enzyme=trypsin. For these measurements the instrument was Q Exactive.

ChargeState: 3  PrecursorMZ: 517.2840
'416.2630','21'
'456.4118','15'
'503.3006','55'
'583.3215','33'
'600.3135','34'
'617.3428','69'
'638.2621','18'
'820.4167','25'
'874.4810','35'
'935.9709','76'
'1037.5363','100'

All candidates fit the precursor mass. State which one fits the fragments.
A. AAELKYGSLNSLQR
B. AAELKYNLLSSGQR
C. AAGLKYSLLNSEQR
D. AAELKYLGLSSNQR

Answer: A

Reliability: secure, 99%
Peak identities:
| m/z | ion |
|---|---|
| 416.2630 | y3 |
| 503.3006 | y4 |
| 617.3428 | y5 |
| 874.4810 | y8 |
| 1037.5363 | y9 |
| 583.3215 | y10 2+ |
| 820.4167 | b8 |
| 600.3135 | y5-NH3 |